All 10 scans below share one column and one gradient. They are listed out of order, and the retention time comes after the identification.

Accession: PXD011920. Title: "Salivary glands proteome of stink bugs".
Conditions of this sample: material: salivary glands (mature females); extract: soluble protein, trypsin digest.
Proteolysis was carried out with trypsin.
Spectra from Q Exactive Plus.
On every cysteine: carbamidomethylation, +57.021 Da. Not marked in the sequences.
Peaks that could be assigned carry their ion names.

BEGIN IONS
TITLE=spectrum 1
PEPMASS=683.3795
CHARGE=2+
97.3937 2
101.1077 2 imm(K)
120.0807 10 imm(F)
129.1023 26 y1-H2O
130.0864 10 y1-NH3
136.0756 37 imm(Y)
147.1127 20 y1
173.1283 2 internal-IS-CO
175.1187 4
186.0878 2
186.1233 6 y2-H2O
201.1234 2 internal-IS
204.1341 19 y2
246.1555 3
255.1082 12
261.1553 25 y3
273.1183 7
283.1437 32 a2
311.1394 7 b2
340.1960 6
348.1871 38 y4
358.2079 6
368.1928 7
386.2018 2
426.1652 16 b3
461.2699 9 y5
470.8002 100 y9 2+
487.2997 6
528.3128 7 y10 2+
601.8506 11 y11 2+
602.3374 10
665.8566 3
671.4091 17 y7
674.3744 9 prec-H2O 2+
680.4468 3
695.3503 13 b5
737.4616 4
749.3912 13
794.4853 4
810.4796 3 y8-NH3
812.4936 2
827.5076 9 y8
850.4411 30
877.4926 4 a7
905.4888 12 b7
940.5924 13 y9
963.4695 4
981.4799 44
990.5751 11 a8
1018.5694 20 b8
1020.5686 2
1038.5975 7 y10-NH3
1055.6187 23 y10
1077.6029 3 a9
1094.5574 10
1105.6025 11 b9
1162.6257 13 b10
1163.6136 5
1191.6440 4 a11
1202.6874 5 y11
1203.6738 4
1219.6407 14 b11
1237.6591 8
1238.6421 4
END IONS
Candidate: YFDIRPIISGGK 99%
Further peaks fit a co-eluting peptide: AGGSIMTFDQLAR (2+), giving y1 = 175.12, b3 = 186.09, y2 = 246.16, b4 = 273.12, b5 = 386.20, y4 = 487.30, y6 = 749.39, y7 = 850.44, y8 = 981.48, y9 = 1094.56
RT (min): 38.5

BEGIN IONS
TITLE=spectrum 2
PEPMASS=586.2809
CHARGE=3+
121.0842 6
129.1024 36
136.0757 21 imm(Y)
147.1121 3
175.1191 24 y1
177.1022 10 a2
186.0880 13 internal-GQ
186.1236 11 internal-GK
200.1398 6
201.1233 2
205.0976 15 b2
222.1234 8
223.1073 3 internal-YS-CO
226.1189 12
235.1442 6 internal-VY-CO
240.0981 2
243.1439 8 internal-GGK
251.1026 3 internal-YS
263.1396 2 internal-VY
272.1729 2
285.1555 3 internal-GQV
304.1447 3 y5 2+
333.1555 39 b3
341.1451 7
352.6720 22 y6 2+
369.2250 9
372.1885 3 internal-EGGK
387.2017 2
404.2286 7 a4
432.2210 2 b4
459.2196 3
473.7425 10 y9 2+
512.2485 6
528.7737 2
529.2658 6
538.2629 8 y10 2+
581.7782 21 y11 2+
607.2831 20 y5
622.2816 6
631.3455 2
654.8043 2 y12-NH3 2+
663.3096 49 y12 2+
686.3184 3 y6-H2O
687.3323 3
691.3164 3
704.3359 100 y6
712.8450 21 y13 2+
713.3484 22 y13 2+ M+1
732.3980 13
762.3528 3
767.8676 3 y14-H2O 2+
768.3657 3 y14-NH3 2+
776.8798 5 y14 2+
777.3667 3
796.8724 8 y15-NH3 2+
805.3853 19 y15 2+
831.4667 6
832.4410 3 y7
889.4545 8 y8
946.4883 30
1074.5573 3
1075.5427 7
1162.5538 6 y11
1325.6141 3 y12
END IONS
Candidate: FGQVYSEGGKPPGYDR 99%
RT (min): 21.8

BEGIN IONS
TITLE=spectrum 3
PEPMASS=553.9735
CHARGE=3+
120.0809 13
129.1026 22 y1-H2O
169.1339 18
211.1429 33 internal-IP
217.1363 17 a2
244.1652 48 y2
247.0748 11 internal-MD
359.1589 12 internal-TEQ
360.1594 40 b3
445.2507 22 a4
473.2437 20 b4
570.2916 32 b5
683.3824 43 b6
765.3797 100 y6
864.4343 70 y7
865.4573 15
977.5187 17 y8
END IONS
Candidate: LMDIPLIVTEQYPK 99%
RT (min): 51.2

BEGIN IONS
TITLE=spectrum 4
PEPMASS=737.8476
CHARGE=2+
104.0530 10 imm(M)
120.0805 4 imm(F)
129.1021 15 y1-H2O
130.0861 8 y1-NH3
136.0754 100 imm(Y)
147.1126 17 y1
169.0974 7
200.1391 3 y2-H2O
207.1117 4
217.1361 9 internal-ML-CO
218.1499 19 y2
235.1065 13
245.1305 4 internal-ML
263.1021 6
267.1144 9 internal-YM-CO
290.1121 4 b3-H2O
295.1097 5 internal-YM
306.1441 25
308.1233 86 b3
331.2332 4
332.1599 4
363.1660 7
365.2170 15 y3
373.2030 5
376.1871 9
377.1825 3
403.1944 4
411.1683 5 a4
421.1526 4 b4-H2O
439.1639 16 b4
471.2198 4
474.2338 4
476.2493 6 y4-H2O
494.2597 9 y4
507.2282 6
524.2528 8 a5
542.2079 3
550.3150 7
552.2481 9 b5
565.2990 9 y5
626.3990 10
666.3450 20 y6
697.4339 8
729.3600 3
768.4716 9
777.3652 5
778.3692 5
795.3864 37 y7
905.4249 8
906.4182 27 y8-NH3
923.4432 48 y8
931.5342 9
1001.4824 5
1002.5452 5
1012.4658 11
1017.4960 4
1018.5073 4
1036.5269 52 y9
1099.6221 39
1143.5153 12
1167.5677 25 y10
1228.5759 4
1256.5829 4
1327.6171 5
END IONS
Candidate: SGYMLQETAEFAK 99%
Further peaks fit a co-eluting peptide: RSEIEYYAMLAK (2+), giving y3 = 331.23, b6 = 778.37, b8 = 1012.47, b9 = 1143.52
RT (min): 34.3

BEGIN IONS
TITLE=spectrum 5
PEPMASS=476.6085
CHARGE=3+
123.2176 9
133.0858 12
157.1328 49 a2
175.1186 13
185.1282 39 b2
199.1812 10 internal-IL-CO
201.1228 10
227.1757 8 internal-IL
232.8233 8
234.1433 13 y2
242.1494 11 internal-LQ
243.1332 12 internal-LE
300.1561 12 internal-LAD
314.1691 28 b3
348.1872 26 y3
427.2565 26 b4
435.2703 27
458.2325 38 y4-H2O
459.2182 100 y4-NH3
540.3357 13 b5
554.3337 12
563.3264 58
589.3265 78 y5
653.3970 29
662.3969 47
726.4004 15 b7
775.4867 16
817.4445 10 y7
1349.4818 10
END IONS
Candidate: ALEILADILQNSK 99%
RT (min): 55.4

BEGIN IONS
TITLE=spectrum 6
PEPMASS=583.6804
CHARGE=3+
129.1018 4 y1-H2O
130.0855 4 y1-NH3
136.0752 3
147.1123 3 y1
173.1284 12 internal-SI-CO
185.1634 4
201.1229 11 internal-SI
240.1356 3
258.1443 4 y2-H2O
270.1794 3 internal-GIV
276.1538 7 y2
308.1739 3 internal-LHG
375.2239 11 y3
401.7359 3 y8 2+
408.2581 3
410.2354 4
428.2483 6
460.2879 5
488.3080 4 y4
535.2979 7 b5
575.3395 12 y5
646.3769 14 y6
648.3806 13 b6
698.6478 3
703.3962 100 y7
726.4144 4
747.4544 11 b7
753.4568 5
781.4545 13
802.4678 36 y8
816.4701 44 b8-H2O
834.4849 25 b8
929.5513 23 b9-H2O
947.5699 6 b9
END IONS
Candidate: INLHGIVSIVGASLVEK 99%
RT (min): 52.9

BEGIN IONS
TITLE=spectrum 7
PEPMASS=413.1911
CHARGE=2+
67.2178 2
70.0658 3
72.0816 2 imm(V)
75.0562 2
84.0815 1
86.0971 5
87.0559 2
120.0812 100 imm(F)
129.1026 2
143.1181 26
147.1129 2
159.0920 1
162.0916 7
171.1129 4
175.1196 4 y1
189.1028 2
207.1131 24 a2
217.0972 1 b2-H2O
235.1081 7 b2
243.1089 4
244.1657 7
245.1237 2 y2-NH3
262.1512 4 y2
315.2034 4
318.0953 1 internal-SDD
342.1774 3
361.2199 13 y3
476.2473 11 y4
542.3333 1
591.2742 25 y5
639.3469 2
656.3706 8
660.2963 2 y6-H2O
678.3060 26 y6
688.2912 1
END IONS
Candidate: FSDDVSR 99%
RT (min): 14.1

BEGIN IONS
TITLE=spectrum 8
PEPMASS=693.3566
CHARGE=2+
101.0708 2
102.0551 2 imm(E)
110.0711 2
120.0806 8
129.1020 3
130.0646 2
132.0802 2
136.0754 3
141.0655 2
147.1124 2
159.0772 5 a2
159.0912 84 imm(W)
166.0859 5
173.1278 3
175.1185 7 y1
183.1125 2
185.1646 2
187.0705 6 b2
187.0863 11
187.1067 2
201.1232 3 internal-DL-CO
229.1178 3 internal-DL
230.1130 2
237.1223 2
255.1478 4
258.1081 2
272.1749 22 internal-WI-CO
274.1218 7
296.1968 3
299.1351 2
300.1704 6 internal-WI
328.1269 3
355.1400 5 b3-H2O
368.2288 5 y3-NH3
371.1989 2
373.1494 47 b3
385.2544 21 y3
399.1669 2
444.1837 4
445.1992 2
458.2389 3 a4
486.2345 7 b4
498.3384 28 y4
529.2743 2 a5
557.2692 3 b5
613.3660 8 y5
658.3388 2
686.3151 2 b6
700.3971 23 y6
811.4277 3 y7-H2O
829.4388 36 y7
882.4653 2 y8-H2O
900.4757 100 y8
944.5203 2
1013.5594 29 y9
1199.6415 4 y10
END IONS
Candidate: GEWIAESDLPIR 99%
RT (min): 41.1

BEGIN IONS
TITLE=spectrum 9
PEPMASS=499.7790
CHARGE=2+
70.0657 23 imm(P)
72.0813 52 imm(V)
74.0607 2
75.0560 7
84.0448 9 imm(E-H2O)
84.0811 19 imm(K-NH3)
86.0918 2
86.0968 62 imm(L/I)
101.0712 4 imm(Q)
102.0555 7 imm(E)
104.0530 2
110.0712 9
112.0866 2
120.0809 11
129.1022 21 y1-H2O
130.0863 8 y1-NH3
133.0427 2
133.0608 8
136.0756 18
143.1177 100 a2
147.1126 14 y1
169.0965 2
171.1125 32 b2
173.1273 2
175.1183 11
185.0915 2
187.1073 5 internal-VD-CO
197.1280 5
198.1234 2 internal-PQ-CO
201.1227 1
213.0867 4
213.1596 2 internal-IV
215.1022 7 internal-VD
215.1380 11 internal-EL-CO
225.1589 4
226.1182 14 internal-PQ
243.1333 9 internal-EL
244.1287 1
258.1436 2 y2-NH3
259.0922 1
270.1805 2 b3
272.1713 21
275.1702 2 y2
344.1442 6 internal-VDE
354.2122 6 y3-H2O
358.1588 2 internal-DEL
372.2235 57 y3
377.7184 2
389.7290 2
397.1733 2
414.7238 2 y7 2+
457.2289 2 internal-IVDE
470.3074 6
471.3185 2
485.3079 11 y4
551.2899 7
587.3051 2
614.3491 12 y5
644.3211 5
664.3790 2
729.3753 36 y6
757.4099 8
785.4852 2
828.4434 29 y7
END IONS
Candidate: GIVDELPQK 99%
RT (min): 25.1

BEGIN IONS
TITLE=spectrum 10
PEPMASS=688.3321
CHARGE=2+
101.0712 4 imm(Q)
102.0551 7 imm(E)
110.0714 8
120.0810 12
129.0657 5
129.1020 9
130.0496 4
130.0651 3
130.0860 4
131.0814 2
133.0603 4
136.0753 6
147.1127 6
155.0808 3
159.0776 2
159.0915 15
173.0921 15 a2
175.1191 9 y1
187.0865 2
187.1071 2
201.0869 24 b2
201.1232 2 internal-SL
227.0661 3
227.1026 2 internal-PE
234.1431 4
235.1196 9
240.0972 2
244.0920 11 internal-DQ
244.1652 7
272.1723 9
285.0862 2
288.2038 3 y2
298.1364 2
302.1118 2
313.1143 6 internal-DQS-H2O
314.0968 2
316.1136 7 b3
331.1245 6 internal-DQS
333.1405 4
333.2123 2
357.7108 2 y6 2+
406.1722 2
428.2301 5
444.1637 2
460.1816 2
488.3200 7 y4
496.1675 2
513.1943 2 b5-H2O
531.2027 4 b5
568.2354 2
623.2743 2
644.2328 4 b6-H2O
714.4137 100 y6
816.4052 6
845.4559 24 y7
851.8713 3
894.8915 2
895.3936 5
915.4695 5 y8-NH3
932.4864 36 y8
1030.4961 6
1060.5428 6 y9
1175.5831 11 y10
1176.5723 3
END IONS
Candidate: AEDQSMPESLLR 99%
RT (min): 31.8